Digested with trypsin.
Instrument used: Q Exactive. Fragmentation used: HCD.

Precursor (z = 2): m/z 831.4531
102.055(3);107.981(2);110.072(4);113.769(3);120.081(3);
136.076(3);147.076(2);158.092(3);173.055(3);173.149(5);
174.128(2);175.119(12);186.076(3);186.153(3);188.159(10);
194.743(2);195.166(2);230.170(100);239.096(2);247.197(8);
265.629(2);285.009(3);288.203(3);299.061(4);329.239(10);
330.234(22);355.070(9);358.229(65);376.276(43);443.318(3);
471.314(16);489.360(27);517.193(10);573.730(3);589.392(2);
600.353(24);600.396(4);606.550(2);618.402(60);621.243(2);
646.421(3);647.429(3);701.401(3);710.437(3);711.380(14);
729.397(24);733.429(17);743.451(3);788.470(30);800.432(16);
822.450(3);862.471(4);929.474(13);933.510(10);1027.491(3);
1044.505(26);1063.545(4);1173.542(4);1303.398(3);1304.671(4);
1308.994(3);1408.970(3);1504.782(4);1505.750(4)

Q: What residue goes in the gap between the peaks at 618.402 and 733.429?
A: For a gap of 115.027, the match is asparagine (N) with deamidation, with residue mass 115.027.

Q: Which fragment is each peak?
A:
230.170 → cleaved tag
358.229 → b_1
618.402 → y_3
376.276 → y_1
489.360 → y_2
1044.505 → b_7
600.353 → b_3
729.397 → b_4
330.234 → a_1
733.429 → y_4
800.432 → b_5
471.314 → b_2
711.380 → b_4-H2O
929.474 → b_6
933.510 → y_6
600.396 → y_3-H2O
1173.542 → b_8
1304.671 → y_9
862.471 → y_5
443.318 → a_2
102.055 → imm E
822.450 → parent-H2O^2
701.401 → a_4

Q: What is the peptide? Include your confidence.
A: (+229.16)-QLEEAEN(+0.98)ELK(+229.16) [99%]

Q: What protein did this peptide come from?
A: Laminin subunit gamma-1 (Lamc1, P02468), residues 1465 to 1474.